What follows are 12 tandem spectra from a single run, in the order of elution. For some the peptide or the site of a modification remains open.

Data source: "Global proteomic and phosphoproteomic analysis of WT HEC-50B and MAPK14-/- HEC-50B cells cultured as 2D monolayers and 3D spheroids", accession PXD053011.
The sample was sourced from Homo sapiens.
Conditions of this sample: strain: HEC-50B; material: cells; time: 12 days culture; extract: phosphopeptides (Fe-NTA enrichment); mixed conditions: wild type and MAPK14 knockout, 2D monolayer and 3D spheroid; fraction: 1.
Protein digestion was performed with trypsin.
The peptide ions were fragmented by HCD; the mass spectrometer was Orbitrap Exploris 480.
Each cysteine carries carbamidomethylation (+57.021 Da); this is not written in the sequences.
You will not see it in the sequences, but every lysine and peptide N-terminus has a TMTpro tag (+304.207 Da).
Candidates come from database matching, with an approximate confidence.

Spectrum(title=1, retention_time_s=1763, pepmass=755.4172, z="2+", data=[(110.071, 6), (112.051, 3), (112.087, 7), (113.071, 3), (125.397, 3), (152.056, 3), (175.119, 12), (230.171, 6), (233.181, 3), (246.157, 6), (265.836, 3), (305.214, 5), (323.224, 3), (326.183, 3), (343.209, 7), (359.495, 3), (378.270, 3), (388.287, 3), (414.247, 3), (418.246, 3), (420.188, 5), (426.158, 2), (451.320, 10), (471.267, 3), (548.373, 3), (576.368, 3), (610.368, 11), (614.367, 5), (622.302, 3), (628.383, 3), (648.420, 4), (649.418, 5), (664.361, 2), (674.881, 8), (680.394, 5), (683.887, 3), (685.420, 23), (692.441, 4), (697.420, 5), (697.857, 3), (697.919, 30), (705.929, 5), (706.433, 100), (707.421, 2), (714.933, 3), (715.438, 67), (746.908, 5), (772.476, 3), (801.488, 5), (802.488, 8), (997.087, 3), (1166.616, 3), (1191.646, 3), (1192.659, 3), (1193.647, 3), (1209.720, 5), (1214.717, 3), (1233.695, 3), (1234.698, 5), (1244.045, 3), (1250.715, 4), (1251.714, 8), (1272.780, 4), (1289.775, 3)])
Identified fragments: 112.087 is R-NH3 immonium | 175.119 is y1 | 246.157 is y2 | 305.214 is intact tag | 326.183 is y3-NH3 | 343.209 is y3 | 378.270 is a1 | 414.247 is y4 | 418.246 is y8-H3PO4^2 | 548.373 is a3 | 576.368 is b3 | 610.368 is y6 | 705.929 is parent-H3PO4^2 | 706.433 is parent-H3PO4^2 M+1 | 715.438 is b4-NH3 | 801.488 is b5-H3PO4 | 802.488 is b5-H3PO4 M+1
Top hit: TVARS(+79.97)PVAPAR via the M+1 peak 0.85
Modifications: phosphorylation on S5; Elemental formula: C56[13C]7H111N18[15N]2O20P; Intensity explained: 53%

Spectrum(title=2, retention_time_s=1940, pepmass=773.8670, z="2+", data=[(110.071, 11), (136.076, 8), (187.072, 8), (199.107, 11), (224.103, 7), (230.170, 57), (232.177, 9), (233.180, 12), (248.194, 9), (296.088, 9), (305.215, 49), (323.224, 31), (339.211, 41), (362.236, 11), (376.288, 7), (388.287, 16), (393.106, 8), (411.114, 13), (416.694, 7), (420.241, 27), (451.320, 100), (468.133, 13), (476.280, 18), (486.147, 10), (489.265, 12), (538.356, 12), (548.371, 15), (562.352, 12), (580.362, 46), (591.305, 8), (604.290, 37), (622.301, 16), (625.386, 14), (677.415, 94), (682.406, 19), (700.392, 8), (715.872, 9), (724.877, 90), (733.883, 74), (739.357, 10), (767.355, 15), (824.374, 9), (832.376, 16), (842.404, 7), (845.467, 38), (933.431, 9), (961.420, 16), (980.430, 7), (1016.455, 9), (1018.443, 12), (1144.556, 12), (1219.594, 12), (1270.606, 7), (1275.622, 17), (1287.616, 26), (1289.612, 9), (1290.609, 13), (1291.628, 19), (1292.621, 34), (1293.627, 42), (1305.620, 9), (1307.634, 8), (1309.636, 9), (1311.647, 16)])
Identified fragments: 136.076 is Y immonium | 305.215 is intact tag | 420.241 is b1 | 451.320 is y1 | 489.265 is b2-H3PO4 | 538.356 is y2 | 604.290 is b3-H3PO4 | 625.386 is y3 | 682.406 is y4 | 724.877 is parent-H3PO4^2 | 767.355 is b4-H3PO4 | 824.374 is b5-H3PO4 | 845.467 is y5
Top hit: DS(+79.97)DYGSSK 0.99
Modifications: phosphorylation on S2; Elemental formula: C50[13C]14H102N11[15N]4O26P; Precursor error: -0.9 ppm; Intensity explained: 32%

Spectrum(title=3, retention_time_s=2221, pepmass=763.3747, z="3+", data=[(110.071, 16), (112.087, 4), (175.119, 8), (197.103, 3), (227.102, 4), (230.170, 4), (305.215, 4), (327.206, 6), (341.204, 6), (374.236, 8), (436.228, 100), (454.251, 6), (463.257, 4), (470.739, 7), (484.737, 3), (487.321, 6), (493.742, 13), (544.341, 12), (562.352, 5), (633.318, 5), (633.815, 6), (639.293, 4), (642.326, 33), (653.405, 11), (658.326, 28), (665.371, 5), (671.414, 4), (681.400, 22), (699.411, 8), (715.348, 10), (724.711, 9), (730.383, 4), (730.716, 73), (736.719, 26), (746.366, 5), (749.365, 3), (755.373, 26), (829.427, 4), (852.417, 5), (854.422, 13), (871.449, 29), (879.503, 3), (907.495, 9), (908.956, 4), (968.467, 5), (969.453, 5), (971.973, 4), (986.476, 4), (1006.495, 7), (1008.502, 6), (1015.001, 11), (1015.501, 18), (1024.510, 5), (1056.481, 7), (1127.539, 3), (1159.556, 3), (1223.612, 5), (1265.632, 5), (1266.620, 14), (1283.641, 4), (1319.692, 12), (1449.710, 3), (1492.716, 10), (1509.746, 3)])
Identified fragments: 110.071 is H immonium | 112.087 is R-NH3 immonium | 175.119 is y1 | 227.102 is internal PE | 305.215 is intact tag | 341.204 is b4-H2O^2 | 436.228 is y8^2 | 454.251 is b6-H2O^2 | 463.257 is b6^2 | 484.737 is y9-H2O^2 | 487.321 is b2-H2O | 493.742 is y9^2 | 544.341 is b3-H2O | 562.352 is b3 | 633.318 is y12-H3PO4^2 | 633.815 is y12-H3PO4^2 M+1 | 658.326 is y6 | 671.414 is a4 | 681.400 is b4-H2O | 699.411 is b4 | 730.716 is parent-H3PO4^3 | 746.366 is y14-H3PO4^2 | 854.422 is y8-NH3 | 871.449 is y8 | 907.495 is b6-H2O | 968.467 is y9-H2O | 969.453 is y9-NH3 | 986.476 is y9 | 1265.632 is y12-H3PO4 | 1319.692 is b10-H3PO4
Top hit: SLGHPEPLS(+79.97)N(+0.98)GRPQGNSR 0.55

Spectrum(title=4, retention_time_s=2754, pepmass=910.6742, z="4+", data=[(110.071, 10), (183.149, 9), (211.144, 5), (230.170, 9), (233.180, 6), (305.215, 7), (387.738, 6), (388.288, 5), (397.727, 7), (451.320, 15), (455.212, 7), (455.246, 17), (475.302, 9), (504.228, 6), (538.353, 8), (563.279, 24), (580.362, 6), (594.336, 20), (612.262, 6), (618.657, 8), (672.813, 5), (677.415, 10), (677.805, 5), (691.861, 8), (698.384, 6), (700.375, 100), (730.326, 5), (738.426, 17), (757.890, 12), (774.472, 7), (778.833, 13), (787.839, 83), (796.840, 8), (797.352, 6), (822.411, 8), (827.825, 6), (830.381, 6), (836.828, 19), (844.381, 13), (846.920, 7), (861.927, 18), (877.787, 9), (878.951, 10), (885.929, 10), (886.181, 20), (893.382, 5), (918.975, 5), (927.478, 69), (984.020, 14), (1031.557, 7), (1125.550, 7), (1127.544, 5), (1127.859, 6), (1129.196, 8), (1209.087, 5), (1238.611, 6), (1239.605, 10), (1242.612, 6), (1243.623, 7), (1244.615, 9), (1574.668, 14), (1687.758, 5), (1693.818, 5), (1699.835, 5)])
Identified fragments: 110.071 is H immonium | 183.149 is internal IP-CO | 211.144 is internal IP | 305.215 is intact tag | 397.727 is b4-H3PO4^2 | 451.320 is y1 | 455.212 is internal PLED | 455.246 is b5-H3PO4^2 | 504.228 is b5^2 | 538.353 is y2 | 563.279 is b7-H3PO4^2 | 594.336 is y7^2 | 612.262 is b7^2 | 618.657 is y13^3 | 691.861 is y9-NH3^2 | 698.384 is y3 | 700.375 is y9^2 | 730.326 is b10-H3PO4^2 | 757.890 is y10^2 | 787.839 is b11-H3PO4^2 | 822.411 is y11^2 | 827.825 is b11-H2O^2 | 836.828 is b11^2 | 844.381 is b12-H3PO4^2 | 878.951 is y12^2 | 885.929 is parent-H3PO4^4 | 886.181 is parent-H3PO4^4 M+1 | 927.478 is y13^2 | 984.020 is y14^2 | 1031.557 is y6 | 1125.550 is b7-H3PO4 | 1574.668 is b11-H3PO4 | 1687.758 is b12-H3PO4
Top hit: RTYS(+79.97)DTDSCSDIPLEDPDRPVHCSK via the M+1 peak 0.65; else RT(+79.97)YSDTDSCSDIPLEDPDRPVHCSK via the M+1 peak 0.35

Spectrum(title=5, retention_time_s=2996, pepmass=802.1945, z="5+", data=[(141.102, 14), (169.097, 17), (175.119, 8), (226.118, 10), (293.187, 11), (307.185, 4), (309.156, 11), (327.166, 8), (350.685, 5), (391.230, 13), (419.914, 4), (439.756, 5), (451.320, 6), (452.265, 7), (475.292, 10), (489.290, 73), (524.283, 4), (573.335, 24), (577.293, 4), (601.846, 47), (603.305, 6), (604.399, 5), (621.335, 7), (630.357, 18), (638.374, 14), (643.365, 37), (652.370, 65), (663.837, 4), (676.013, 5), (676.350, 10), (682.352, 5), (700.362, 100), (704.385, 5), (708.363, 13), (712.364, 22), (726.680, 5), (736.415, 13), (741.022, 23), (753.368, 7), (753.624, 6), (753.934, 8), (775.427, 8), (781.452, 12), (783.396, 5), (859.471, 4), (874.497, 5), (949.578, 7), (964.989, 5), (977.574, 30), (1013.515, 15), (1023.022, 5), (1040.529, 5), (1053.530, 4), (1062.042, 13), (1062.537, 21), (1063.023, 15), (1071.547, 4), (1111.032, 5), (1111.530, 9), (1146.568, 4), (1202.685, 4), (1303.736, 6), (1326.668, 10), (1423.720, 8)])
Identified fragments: none made
Top hit: no peptide assigned

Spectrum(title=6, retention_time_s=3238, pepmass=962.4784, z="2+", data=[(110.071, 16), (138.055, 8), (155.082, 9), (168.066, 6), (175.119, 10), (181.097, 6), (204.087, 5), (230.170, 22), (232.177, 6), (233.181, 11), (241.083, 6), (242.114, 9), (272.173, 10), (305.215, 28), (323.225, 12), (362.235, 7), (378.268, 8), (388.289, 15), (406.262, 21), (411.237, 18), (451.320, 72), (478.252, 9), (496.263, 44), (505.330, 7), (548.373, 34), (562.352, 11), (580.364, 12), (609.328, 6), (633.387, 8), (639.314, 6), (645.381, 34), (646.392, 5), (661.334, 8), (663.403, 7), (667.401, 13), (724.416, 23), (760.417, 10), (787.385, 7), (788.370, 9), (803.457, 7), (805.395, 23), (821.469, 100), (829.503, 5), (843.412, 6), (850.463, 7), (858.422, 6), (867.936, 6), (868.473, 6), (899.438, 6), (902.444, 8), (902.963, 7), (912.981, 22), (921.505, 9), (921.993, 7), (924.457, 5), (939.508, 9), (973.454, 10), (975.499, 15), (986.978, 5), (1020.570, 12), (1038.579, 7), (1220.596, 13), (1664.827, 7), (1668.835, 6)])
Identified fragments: 110.071 is H immonium | 175.119 is y1 | 272.173 is y2 | 305.215 is intact tag | 378.268 is a1 | 406.262 is b1 | 478.252 is y4-H2O | 496.263 is y4 | 787.385 is y7-H2O | 788.370 is y7-NH3 | 805.395 is y7 | 850.463 is b5-H3PO4 | 912.981 is parent-H3PO4^2 | 921.505 is b6-H3PO4 | 975.499 is y9 | 1020.570 is b7-H3PO4
Top hit: TFS(+79.97)LDAVPPDHSPR via the M+1 peak 0.90
Modifications: phosphorylation on S3; Elemental formula: C76[13C]7H129N20[15N]2O28P; Intensity explained: 29%

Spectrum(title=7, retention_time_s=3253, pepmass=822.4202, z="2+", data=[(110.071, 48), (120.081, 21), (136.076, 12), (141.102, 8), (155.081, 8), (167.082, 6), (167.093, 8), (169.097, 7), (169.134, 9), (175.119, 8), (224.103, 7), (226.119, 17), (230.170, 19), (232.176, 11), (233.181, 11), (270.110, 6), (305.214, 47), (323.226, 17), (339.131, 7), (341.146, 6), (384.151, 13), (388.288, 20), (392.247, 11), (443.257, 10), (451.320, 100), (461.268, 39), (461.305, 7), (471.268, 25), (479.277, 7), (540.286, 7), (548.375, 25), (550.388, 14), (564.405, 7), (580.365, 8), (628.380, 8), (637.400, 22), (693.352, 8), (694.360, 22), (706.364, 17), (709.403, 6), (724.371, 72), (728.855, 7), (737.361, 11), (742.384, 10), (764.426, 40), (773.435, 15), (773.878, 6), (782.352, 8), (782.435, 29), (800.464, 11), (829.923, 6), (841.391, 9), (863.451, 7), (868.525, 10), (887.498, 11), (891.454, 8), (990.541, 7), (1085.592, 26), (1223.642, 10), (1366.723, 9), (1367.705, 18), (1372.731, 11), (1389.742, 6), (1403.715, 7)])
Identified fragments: 136.076 is Y immonium | 305.214 is intact tag | 392.247 is b1 | 451.320 is y1 | 461.268 is b2-H3PO4 | 637.400 is y2 | 773.435 is parent-H3PO4^2 | 800.464 is y3 | 887.498 is y4 | 1085.592 is y6
Top hit: SS(+79.97)PTSYWK 0.95
Modifications: phosphorylation on S2; Elemental formula: C60[13C]14H113N12[15N]4O23P; Precursor error: +0.3 ppm; Intensity explained: 29%

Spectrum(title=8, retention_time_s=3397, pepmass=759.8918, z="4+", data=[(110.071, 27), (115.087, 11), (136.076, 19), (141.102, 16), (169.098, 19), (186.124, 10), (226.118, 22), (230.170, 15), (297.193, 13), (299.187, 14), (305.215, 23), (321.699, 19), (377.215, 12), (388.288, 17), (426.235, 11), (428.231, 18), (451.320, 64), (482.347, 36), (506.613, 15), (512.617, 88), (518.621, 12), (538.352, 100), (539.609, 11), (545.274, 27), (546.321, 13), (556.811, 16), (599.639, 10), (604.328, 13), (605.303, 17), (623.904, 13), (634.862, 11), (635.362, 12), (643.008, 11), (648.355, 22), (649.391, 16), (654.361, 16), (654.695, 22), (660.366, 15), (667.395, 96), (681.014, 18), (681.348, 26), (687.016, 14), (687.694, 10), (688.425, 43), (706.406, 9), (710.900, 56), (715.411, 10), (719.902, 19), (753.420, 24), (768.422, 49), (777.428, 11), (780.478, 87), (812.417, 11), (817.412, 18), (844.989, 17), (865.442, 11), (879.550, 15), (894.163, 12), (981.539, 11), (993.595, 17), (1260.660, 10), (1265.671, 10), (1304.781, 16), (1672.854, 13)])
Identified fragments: 305.215 is intact tag | 426.235 is internal PTIN | 451.320 is y1 | 538.352 is y2 | 556.811 is b8-H3PO4^2 | 634.862 is b9-H3PO4^2 | 635.362 is b9-H3PO4^2 M+1 | 649.391 is y3-H2O | 667.395 is y3 | 780.478 is y4 | 817.412 is b12-H3PO4^2 | 879.550 is y5 | 993.595 is y6 | 1304.781 is y9
Top hit: GRLPNNSS(+79.97)RPST(+79.97)PTINVLESK via the M+1 peak 0.35; else GRLPNNSS(+79.97)RPS(+79.97)TPTINVLESK via the M+1 peak 0.20; else GRLPNNS(+79.97)SRPST(+79.97)PTINVLESK via the M+1 peak 0.15; else GRLPNNS(+79.97)SRPS(+79.97)TPTINVLESK via the M+1 peak 0.10

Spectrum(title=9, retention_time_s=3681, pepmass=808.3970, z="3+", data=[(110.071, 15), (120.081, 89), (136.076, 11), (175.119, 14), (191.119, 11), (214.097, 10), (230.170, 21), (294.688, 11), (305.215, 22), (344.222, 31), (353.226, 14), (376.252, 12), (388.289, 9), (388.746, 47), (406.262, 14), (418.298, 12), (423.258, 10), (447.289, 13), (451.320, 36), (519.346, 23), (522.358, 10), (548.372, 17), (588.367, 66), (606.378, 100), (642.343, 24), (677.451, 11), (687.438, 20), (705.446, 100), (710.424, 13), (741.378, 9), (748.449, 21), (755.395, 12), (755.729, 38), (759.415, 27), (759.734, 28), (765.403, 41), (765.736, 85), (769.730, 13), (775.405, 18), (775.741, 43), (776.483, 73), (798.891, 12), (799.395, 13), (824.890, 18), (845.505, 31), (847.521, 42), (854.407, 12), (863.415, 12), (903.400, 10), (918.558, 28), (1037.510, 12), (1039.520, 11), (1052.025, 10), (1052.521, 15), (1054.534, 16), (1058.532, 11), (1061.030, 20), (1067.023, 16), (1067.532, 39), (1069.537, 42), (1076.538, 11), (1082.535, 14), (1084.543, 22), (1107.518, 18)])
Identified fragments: 120.081 is F immonium | 175.119 is y1 | 305.215 is intact tag | 418.298 is b1 | 519.346 is b2 | 588.367 is b3-H2O | 606.378 is b3 | 677.451 is a4 | 687.438 is b4-H2O | 705.446 is b4
Top hit: LTSVGVS(+79.97)VFT(+79.97)LT(+79.97)ILSADR 0.10; else LTSVGVS(+79.97)VFTLT(+79.97)ILS(+79.97)ADR 0.10; else LTSVGVS(+79.97)VFT(+79.97)LTILS(+79.97)ADR 0.05

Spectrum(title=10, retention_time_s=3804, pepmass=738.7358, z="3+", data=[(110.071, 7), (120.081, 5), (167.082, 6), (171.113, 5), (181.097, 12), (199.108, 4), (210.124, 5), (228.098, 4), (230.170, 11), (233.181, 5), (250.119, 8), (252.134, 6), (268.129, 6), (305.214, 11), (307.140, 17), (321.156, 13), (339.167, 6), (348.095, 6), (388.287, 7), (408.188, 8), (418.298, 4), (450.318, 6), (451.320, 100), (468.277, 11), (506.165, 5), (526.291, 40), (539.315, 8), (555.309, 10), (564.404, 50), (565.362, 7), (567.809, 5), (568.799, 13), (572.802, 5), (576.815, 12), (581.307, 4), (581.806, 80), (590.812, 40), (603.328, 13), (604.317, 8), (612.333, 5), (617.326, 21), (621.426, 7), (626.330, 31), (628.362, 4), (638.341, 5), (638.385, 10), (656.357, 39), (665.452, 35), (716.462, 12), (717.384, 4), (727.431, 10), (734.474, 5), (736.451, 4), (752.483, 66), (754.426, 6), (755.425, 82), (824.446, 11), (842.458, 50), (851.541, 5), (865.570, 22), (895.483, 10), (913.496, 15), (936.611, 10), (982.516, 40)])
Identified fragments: 171.113 is internal PT-CO | 181.097 is internal PT-H2O | 199.108 is internal PT | 305.214 is intact tag | 451.320 is y1 | 468.277 is b1 | 555.309 is b2 | 564.404 is y2 | 628.362 is a3 | 638.341 is b3-H2O | 656.357 is b3 | 665.452 is y3 | 727.431 is a4 | 734.474 is y4-H2O | 752.483 is y4 | 755.425 is b4 | 824.446 is b5-H2O | 842.458 is b5 | 865.570 is y5 | 895.483 is b6-H2O | 913.496 is b6 | 936.611 is y6 | 982.516 is b7-H3PO4
Top hit: YSTVSAS(+79.97)PTALSTLK 0.95
Modifications: phosphorylation on S7; Elemental formula: C83[13C]14H163N18[15N]4O33P; Precursor error: +0.6 ppm; Intensity explained: 56%

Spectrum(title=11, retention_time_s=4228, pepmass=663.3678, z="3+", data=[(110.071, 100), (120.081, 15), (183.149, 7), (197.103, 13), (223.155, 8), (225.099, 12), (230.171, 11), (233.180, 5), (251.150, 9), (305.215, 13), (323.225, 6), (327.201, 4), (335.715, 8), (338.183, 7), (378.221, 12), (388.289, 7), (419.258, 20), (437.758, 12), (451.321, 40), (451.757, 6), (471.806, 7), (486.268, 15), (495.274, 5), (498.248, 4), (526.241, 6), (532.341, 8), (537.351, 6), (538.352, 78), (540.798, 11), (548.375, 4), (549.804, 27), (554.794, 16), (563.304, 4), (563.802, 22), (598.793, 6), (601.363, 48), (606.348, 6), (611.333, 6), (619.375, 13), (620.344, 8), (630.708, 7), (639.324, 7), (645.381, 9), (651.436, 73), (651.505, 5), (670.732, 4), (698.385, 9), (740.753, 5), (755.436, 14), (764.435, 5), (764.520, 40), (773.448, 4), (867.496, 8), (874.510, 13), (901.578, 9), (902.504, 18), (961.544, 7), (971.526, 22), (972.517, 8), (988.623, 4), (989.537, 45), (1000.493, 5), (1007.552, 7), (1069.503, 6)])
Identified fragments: 110.071 is H immonium | 120.081 is F immonium | 197.103 is internal SH-CO | 223.155 is internal HL-CO | 225.099 is internal SH | 251.150 is internal HL | 305.215 is intact tag | 338.183 is internal SHL | 419.258 is b1 | 451.321 is y1 | 526.241 is internal PGFSH | 532.341 is b2 | 538.352 is y2 | 563.802 is b8-H3PO4^2 | 601.363 is b3-H3PO4 | 620.344 is b9-H3PO4^2 | 630.708 is parent-H3PO4^3 | 639.324 is internal PGFSHL | 645.381 is y9^2 | 651.436 is y3 | 755.436 is b5-H3PO4 | 764.520 is y4 | 901.578 is y5 | 902.504 is b6-H3PO4 | 989.537 is b7-H3PO4 | 1069.503 is b7-H2O
Top hit: NLS(+79.97)PGFSHLLSK 0.99
Modifications: phosphorylation on S3; Elemental formula: C75[13C]14H145N18[15N]4O26P; Precursor error: +1.3 ppm; Intensity explained: 67%

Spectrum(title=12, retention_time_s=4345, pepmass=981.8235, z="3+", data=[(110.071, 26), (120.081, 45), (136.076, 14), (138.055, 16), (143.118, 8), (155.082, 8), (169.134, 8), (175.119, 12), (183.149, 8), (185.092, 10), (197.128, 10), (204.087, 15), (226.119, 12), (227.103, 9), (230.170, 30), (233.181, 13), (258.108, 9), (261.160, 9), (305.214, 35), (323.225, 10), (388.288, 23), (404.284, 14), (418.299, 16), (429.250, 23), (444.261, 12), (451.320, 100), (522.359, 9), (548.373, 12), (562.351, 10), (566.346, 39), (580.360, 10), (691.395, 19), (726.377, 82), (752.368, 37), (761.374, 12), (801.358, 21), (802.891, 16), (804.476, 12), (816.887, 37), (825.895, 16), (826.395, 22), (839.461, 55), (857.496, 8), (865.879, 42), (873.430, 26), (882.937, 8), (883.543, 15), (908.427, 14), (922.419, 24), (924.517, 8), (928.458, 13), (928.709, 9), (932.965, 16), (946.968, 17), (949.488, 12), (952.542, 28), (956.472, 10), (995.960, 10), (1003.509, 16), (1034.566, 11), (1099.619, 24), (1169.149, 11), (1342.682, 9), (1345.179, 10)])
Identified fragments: 120.081 is F immonium | 261.160 is internal IF | 305.214 is intact tag | 404.284 is b1 | 429.250 is b5-H3PO4^2 | 451.320 is y1 | 566.346 is y2 | 726.377 is y3 | 752.368 is b12-H3PO4^2 | 801.358 is b12^2 | 816.887 is b13-H3PO4^2 | 839.461 is y4 | 857.496 is b5-H3PO4 | 865.879 is b13^2 | 873.430 is b14-H3PO4^2 | 922.419 is b14^2 | 946.968 is b15-H3PO4^2 | 952.542 is y5 | 995.960 is b15^2 | 1003.509 is b16-H3PO4^2 | 1099.619 is y6
Top hit: VNRNS(+79.97)GSCLGGDEIFLLCDK via the M+1 peak 0.90; else VNRNSGS(+79.97)CLGGDEIFLLCDK via the M+1 peak 0.05
Modifications: phosphorylation on S5; Elemental formula: C109[13C]14H203N30[15N]4O42PS2; Intensity explained: 56%